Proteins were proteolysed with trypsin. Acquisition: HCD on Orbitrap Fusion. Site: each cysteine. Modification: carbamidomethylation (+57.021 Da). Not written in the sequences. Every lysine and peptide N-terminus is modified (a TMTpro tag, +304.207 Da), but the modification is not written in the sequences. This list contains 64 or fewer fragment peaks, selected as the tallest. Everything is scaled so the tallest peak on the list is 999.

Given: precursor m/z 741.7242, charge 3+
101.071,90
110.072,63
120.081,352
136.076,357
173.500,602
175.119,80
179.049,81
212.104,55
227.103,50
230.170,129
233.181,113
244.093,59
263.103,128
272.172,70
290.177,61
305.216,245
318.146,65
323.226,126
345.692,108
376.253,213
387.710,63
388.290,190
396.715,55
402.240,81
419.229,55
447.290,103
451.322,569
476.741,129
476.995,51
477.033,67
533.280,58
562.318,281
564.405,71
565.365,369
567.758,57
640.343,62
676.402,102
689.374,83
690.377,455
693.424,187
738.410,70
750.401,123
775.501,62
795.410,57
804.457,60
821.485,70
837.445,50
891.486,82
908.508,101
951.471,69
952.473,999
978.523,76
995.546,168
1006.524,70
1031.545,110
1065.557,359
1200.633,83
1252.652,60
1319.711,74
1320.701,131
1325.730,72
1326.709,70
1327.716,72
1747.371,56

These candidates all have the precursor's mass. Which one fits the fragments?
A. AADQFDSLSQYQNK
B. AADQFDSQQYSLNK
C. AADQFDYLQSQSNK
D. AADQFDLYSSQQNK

Option D. Number of matched b and y ions: 9 for A, 8 for B, 9 for C and 13 for D.

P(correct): 99%
Matched peaks: 101.071 (immonium Q), 120.081 (immonium F), 136.076 (immonium Y), 244.093 (internal DQ), 263.103 (internal FD), 305.216 (intact tag), 376.253 (b1), 447.290 (b2), 451.322 (y1), 562.318 (b3), 565.365 (y2), 676.402 (y3-NH3), 690.377 (b4), 693.424 (y3), 804.457 (y4-NH3), 821.485 (y4), 837.445 (b5), 891.486 (y5-NH3), 908.508 (y5), 952.473 (b6), 978.523 (y6-NH3), 995.546 (y6), 1065.557 (b7)